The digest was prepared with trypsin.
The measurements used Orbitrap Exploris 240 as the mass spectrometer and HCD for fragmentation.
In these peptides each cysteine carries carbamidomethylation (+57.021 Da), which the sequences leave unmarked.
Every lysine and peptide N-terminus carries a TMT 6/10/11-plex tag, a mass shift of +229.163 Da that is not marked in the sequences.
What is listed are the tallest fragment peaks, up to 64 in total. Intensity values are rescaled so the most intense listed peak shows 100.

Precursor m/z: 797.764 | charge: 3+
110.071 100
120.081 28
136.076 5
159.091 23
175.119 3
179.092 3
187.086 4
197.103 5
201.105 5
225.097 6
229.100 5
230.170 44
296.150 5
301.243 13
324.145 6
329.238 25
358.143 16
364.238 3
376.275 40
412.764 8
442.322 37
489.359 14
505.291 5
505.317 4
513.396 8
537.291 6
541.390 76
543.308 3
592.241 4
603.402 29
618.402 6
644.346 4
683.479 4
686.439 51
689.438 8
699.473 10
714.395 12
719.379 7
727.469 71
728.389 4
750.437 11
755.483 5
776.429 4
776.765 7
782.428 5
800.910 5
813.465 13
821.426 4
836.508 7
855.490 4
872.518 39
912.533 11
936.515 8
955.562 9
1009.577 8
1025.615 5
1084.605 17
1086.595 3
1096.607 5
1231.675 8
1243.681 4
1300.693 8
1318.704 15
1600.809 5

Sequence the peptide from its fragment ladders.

The neutral mass calculated from the precursor m/z 797.764 and charge 3+ is 2390.270 Da.

y ladder from the C-terminus, baseline water + proton = 19.018:
y1 376.275: +357.257 = K(+229.16)
y2 489.359: +113.084 = L/I
y3 603.402: +114.043 = N
y4 750.437: +147.035 = M(+15.99)
y5 936.515: +186.078 = W
Mass difference, last y ion to MH+: 1454.76 = residues not identified by this step

Series: b; read from: N-terminus; start: a proton (1.007):
b1 329.238: +328.231 = V with the terminal +229.16
b2 442.322: +113.084 = L/I
b3 541.390: +99.068 = V
b4 727.469: +186.079 = W
b6 955.562: +228.093 = a gap (could be D + L/I, or E + V, or M + P, or N + N, in either order)
b7 1084.605: +129.043 = E
b8 1231.675: +147.070 = F
b9 1318.704: +87.029 = S

Between the cleavages of b 1318.704 and y 936.515, by the precursor mass: 137.07 = H

From these steps alone: VLVW(228.093 Da)EFSHWM[Oxidation]NLK. Mass does not tell L from I, so L stands for either.

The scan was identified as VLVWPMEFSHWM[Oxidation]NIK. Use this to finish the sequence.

PM weighs 228.093, for the gap of 228.093.
Calculated mass 2390.268 Da; observed 2390.270 Da.

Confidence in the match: very high
Peak assignments: 376.275 = y1 | 489.359 = y2 | 603.402 = y3 | 750.437 = y4 | 936.515 = y5 | 537.291 = y6++ | 329.238 = b1 | 442.322 = b2 | 541.390 = b3 | 727.469 = b4 | 955.562 = b6 | 1084.605 = b7 | 1231.675 = b8 | 1318.704 = b9 | 728.389 = b10++ | 821.426 = b11++ | 686.439 = y4-CH4SO | 872.518 = y5-CH4SO | 1009.577 = y6-CH4SO | 505.291 = y6-CH4SO++ | 1096.607 = y7-CH4SO | 1243.681 = y8-CH4SO | 1600.809 = y11-CH4SO | 1300.693 = b9-H2O | 719.379 = b10-H2O++ | 301.243 = a1 | 513.396 = a3 | 699.473 = a4 | 776.429 = parent-CH4SO+++ | 197.103 = SH-CO internal | 201.105 = PM-CO internal | 225.097 = SH internal | 229.100 = PM internal | 296.150 = HW-CO internal | 324.145 = HW internal | 358.143 = PME internal | 592.241 = PMEFS internal | 110.071 = Imm-H | 120.081 = Imm-F | 159.091 = Imm-W | 230.170 = cleaved tag | 776.765 = parent-CH4SO+++ iso1